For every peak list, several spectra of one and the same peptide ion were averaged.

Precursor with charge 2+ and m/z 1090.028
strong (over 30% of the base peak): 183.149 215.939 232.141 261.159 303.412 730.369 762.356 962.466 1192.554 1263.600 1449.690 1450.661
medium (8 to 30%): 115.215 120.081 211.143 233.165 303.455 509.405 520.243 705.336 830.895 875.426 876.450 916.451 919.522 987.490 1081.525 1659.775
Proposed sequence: LFSGDPIWATESIGGMGLDGR [0.99]
Modified residues: none
Elemental formula: C96H147N25O31S
Calculated monoisotopic mass: 2178.0416 Da
Matched intensity: 73%
Order not fixed by the main ion series: L1-F2, S3-D5, P6-I7, T10-E11, G15-D19, G20-R21
Identified fragments: y13 1263.60; y12 1192.55; y8 762.36; y14 1449.69; y2 232.14; y10 962.47; int(PI-CO) 183.15; b7 730.37; b2 261.16; b8 916.45; a2 233.17; y9 875.43; y16 1659.78; int(PI) 211.14; b9 987.49; b5 520.24; precursor-NH3++ 1081.53; imm. F 120.08; y7 705.34

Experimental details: Taxon: Escherichia coli. The technique used to fragment the peptides was HCD.